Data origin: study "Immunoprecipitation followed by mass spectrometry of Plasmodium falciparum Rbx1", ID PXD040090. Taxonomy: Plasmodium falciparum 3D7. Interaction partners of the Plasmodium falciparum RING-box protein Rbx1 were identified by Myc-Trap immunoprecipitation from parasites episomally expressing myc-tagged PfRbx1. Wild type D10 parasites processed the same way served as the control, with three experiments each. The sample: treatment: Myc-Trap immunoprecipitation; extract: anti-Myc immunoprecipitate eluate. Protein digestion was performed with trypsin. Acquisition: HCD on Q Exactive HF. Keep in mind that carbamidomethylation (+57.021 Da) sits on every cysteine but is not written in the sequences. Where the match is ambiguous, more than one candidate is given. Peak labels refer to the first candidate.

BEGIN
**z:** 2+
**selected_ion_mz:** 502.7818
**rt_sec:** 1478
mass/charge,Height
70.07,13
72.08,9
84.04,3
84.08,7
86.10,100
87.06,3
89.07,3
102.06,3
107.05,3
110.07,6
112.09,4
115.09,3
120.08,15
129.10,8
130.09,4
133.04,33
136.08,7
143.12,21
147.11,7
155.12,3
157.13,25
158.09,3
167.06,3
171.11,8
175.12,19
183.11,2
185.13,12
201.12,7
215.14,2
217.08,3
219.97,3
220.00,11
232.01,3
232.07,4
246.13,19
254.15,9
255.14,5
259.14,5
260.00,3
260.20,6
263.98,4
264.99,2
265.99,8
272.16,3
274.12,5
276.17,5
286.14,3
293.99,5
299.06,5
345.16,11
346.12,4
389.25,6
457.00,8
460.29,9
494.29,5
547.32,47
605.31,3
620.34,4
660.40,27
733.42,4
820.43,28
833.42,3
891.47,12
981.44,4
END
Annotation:
* 175.12 = y1 +R
* 276.17 = y2 +T
* 389.25 = y3 +L
* 460.29 = y4 +A
* 547.32 = y5 +S
* 660.40 = y6 +L
* 820.43 = y7 +C
* 891.47 = y8 +A
* 185.13 = b2 +LA
* 345.16 = b3 +C
* 158.09 = y1-NH3
* 259.14 = y2-NH3
* 157.13 = a2
* 183.11 = internal LS-H2O
* 201.12 = internal LS
* 215.14 = internal LT
* 232.07 = internal AC
* 246.13 = internal CL-CO
* 274.12 = internal CL
* 86.10 = imm. L/I
* 112.09 = imm. R-NH3
* 133.04 = imm. C(cam)
Match: LACLSALTR, firm
Mods: only the fixed ones | Chemical formula: C42H77N13O13S | Monoisotopic mass: 1003.5485 Da | Error: +0.6 ppm | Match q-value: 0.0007 | From protein: Erythrocyte membrane-associated antigen (PF3D7_0703500, Q8IC35) | Location: 1799-1807 | Taxon: Plasmodium falciparum